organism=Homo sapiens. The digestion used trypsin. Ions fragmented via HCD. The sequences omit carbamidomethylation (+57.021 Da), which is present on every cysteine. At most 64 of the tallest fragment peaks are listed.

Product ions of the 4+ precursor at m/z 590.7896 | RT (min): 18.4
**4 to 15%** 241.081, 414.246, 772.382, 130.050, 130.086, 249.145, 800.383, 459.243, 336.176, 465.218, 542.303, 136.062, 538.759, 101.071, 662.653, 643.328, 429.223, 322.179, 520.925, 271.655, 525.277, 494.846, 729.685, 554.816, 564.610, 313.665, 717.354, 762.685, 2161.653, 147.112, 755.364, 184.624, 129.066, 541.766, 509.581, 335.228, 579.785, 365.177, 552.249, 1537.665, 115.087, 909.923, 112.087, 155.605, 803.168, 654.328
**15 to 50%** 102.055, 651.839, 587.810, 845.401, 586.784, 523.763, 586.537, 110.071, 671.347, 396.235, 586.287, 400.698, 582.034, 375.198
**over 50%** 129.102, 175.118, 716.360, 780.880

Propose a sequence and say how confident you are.
RKEQEEEEQKEREKEAER [99%]

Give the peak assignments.
y1 = 175.12, y3 = 375.20, y7^2 = 459.24, y8^2 = 523.76, y9^2 = 587.81, y10^2 = 651.84, y11^2 = 716.36, y12^2 = 780.88, y12^3 = 520.93, y13^2 = 845.40, y14^2 = 909.92, b3 = 414.25, b4 = 542.30, b4^2 = 271.66, b5 = 671.35, b5^2 = 336.18, b6 = 800.38, b6^2 = 400.70, b7^2 = 465.22, b15^3 = 662.65, y10-NH3^2 = 643.33, b3-H2O = 396.24, b4-NH3 = 525.28, p-H2O^4 = 586.29, p-NH3^4 = 586.54, imm Q = 101.07, imm E = 102.06, imm R-NH3 = 112.09, p-NH3^4 isotope = 586.78

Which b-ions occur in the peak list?
b3, b4, b5, b6, b7 and b15.

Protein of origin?
Apoptotic chromatin condensation inducer in the nucleus (ACIN1, Q9UKV3), residues 1252 to 1269.

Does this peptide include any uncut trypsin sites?
5, after R1, K2, K10, R12 and K14.